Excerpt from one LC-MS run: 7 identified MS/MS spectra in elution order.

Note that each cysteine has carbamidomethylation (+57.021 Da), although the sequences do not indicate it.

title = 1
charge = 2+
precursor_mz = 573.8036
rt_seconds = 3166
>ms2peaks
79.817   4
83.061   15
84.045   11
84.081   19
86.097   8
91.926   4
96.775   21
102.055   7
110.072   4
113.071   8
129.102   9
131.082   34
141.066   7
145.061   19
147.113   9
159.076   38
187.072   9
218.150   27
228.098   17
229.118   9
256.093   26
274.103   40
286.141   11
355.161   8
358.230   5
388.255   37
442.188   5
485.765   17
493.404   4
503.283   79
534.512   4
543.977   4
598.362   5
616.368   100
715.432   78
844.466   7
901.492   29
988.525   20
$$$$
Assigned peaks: y1 +K = 147.113, y2 +A = 218.150, y4 +AV = 388.255, y5 +D = 503.283, b2 +LD = 229.118, y1-H2O = 129.102, int. DAV = 286.141, imm. K-NH3 = 84.081, imm. L/I = 86.097
Peptide: LDKDTADAVAK
Est. probability: 99%
Organism: Escherichia coli
Observed mass: 1145.593 Da
Stretches of unproven order: L1-D2, K3-A6, A8-V9

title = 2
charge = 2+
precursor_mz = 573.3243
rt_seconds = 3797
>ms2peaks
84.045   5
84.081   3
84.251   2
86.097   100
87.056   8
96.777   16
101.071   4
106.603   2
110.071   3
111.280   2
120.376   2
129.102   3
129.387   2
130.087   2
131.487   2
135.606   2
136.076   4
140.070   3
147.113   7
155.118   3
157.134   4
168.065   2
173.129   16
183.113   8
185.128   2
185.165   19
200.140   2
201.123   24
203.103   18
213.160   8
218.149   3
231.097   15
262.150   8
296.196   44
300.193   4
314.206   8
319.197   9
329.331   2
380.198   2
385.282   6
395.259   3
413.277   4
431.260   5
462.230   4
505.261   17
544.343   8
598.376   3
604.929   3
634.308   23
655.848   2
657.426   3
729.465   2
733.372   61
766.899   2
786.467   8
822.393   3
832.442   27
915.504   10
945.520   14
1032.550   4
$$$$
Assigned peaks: y1 +K = 147.113, y2 +A = 218.149, y3 +T = 319.197, y5 +GE = 505.261, y6 +E = 634.308, y7 +V = 733.372, y8 +V = 832.442, y9 +L = 945.520, y10 +S = 1032.550, b2 +LS = 201.123, b3 +L = 314.206, b4 +V = 413.277, y1-H2O = 129.102, y1-NH3 = 130.087, y2-H2O = 200.140, b2-H2O = 183.113, b3-H2O = 296.196, a2 = 173.129, a4 = 385.282, int. LV-CO = 185.165, int. ET-CO = 203.103, int. LV = 213.160, int. ET = 231.097, int. SLV = 300.193, imm. E-H2O = 84.045, imm. K-NH3 = 84.081, imm. L/I = 86.097
Peptide: LSLVVEGETAK
Est. probability: 99%
Organism: Bacillus subtilis
Observed mass: 1144.634 Da
Stretches of unproven order: G7-E8

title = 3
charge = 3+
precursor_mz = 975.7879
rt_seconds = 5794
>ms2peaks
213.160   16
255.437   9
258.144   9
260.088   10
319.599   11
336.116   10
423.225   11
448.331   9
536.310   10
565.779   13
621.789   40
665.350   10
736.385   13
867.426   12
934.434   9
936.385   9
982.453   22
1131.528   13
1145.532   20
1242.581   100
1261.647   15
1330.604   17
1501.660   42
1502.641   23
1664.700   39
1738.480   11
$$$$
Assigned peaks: y3 +FEK = 423.225, y4 +L = 536.310, y5 +E = 665.350, y6 +A = 736.385, y7 +M = 867.426, y8 +D = 982.453, y9 +Y = 1145.532, y10 +P = 1242.581, y10^2+ = 621.789, y13 +GDS = 1501.660, y14 +Y = 1664.700, b2 +LV = 213.160, b11 = 1261.647, y2-H2O = 258.144, b10-NH3 = 1131.528, b10-H2O^2+ = 565.779, int. GDS = 260.088
Peptide: LVQGDYNKETIYGDSPYDMAELFEK
Est. probability: 90%
Organism: Bacillus subtilis
Observed mass: 2924.342 Da
Stretches of unproven order: L1-V2, Q3-I11, G13-S15, F23-K25

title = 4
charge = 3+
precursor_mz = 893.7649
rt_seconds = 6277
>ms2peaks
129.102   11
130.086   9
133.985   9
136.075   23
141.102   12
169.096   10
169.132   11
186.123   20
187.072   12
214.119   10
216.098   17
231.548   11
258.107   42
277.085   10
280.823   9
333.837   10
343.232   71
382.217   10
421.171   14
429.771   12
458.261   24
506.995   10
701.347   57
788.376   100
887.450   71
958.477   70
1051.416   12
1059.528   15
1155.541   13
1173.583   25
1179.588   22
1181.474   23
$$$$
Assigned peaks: y3 +PVK = 343.232, y4 +D = 458.261, y7 +GAD = 701.347, y8 +S = 788.376, y9 +V = 887.450, y10 +A = 958.477, y11 +T = 1059.528, y12 +N = 1173.583, b2 +DA = 187.072, b3 +A = 258.107, b4 +Y = 421.171, b12 = 1181.474, y1-H2O = 129.102, y1-NH3 = 130.086, int. NT = 216.098, int. M[Oxidation]E = 277.085, imm. Y = 136.075
Peptide: DAAYAM[Oxidation]ELGADGVLLNTAVSGADDPVK
Est. probability: 90%
Organism: Bacillus subtilis
Observed mass: 2678.273 Da
Stretches of unproven order: D1-A2, A5-G12, V13-L15, G21-D23, P25-K27

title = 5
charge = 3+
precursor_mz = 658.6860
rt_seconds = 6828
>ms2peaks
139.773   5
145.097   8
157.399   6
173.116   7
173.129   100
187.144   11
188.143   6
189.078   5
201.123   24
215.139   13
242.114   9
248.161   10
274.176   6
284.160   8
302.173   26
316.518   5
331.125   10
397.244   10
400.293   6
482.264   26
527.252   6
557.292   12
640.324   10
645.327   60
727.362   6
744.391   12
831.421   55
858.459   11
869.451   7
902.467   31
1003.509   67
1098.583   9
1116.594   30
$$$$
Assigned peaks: y2 +TK = 248.161, y4 +SF = 482.264, y5 +Y = 645.327, y6 +V = 744.391, y7 +S = 831.421, y8 +A = 902.467, y9 +T = 1003.509, y10 +L = 1116.594, b2 +SL = 201.123, b3 +T = 302.173, b8 = 858.459, y10-H2O = 1098.583, b3-H2O = 284.160, b4-H2O = 397.244, b7-H2O = 727.362, a2 = 173.129, a3 = 274.176, int. LT-CO = 187.144, int. LT = 215.139, int. TDN = 331.125
Peptide: SLTLTDNLLTASVYSFTK
Est. probability: 99%
Organism: Bacillus subtilis
Observed mass: 1973.036 Da
Stretches of unproven order: S1-L2, L4-L8, S15-F16, T17-K18

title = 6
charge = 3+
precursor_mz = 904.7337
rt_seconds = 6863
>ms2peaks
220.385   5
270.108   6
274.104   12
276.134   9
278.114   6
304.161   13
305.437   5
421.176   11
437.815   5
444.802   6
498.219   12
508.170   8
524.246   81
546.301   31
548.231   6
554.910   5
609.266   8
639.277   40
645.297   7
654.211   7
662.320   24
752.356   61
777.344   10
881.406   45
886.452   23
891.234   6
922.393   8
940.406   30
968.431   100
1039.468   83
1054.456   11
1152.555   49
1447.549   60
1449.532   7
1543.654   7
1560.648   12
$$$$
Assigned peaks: y2 +ER = 304.161, y4 +GY = 524.246, y5 +D = 639.277, y6 +L = 752.356, y7 +E = 881.406, y8 +S = 968.431, y9 +A = 1039.468, y10 +L = 1152.555, b3 +SGE = 274.104, b4 +F = 421.176, b6 +QL = 662.320, b7 +D = 777.344, b8 +Y = 940.406, b9 +N = 1054.456, b12 +YDD = 1447.549, b13 +I = 1560.648, b6-NH3 = 645.297, b8-H2O = 922.393, int. FQ = 276.134, int. YN = 278.114, int. NYDD = 508.170
Peptide: SGEFQLDYNYDDILASELDGYER
Est. probability: 99%
Organism: Bacillus subtilis
Observed mass: 2711.179 Da
Stretches of unproven order: S1-E3, Q5-L6, Y10-D12, G20-Y21, E22-R23

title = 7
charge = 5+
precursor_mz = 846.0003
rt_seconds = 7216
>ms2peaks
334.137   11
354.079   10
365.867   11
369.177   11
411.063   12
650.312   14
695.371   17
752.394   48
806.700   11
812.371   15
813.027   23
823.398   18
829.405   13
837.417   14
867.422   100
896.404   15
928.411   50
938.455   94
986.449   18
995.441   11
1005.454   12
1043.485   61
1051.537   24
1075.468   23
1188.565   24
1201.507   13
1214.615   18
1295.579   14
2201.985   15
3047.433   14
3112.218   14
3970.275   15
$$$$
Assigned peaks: y6 = 695.371, y7 +G = 752.394, y8 +D = 867.422, y9 +A = 938.455, y10 +L = 1051.537, y11 +Y = 1214.615, b6 = 650.312, b8 +YD = 928.411, b9 +F = 1075.468, b10 +I = 1188.565, y20-NH3 = 2201.985, b19-H2O^2+ = 995.441
Peptide: DKATYAYDFIGSTSSISAEVENSLADEFYLADGGTYNLK
Est. probability: 90%
Organism: Bacillus subtilis
Observed mass: 4224.965 Da
Stretches of unproven order: D1-A6, Y7-D8, G11-F28, G34-K39

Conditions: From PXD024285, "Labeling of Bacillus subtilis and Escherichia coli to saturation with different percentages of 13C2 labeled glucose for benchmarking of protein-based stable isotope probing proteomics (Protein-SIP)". Species listed for the study: Escherichia coli and Bacillus subtilis subsp. subtilis 6051-HGW. Sample details: strain: ATCC 6051; material: cells; medium: Bacillus minimal medium with glucose; treatment: glucose-2-13C labeling; dose: 0% 13C2 glucose (natural abundance). Digestion: trypsin. For these measurements the instrument was Q Exactive Plus and fragmentation was done by HCD.